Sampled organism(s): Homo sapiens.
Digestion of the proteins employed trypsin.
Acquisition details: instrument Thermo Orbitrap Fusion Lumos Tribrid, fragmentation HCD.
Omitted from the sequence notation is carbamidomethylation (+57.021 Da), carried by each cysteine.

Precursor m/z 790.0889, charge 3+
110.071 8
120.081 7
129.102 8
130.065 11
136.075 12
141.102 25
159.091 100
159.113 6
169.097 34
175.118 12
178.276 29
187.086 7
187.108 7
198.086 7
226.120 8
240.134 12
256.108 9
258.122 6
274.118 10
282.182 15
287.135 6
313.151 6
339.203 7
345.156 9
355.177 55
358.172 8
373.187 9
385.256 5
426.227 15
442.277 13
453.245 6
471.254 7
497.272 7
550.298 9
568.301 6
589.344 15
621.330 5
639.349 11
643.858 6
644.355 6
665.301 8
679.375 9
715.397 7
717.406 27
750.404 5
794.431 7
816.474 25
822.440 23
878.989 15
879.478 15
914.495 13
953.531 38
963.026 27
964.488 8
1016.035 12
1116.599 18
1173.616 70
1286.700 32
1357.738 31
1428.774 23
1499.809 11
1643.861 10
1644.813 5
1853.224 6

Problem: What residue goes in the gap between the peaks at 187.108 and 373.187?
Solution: Measured gap 186.079 versus residue mass 186.079: a match to tryptophan (W).

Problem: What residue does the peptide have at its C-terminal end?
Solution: Arginine, R.

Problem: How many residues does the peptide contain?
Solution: 23 residues long.

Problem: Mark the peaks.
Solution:
- 175.118: y1
- 385.256: y3
- 442.277: y4
- 589.344: y5
- 717.406: y6
- 816.474: y7
- 953.531: y8
- 1116.599: y9
- 1173.616: y10
- 1286.700: y11
- 643.858: y11^2+
- 1357.738: y12
- 679.375: y12^2+
- 1428.774: y13
- 1499.809: y14
- 750.404: y14^2+
- 1643.861: y16
- 822.440: y16^2+
- 878.989: y17^2+
- 914.495: y18^2+
- 963.026: y19^2+
- 187.108: b2
- 373.187: b3
- 169.097: b2-H2O
- 355.177: b3-H2O
- 159.113: a2
- 240.134: internal-APA
- 256.108: internal-SW-H2O
- 258.122: internal-WA
- 274.118: internal-SW
- 282.182: internal-PAL
- 287.135: internal-GSAA
- 339.203: internal-PALG
- 345.156: internal-SWA
- 497.272: internal-PALGSA
- 110.071: imm H
- 120.081: imm F
- 136.075: imm Y
- 159.091: imm W
- 644.355: y11^2+ isotope

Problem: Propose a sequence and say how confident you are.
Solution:
1. VSWAPALGSAAALGYHVQFGPLR (99%)

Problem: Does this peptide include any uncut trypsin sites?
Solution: Zero.

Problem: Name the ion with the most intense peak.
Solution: m/z 159.091 represents imm W, namely the immonium ion of tryptophan.